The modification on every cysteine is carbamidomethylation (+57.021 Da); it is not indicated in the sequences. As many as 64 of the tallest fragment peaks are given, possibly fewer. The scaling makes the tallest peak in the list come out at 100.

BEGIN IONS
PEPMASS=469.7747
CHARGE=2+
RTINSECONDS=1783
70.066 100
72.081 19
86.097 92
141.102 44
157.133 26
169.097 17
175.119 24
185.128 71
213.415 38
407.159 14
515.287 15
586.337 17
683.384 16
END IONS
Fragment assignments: 70.07 is Imm-P, 86.10 is Imm-L/I, 141.10 is int. AP-CO, 157.13 is a2, 169.10 is int. AP, 175.12 is y1, 185.13 is b2, 586.34 is y6, 683.38 is y7
Ranked matches:
1. IAAPATAAPR 0.99
Calculated monoisotopic mass: 937.5345 Da
Mass error: +0.4 ppm
Explained intensity: 82%
Cleavages seen: 4 of 9
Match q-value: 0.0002
Neutral mass: 937.535 Da
Stretches of unproven order: I1-A2, A5-P9

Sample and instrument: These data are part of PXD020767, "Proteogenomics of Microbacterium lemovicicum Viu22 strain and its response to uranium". The sample is from Microbacterium sp. LEw-1055. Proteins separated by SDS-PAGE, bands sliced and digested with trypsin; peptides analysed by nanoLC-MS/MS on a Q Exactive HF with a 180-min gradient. Sample conditions: strain: Viu22. Protease for the digest: trypsin. MS instrument: Q Exactive HF.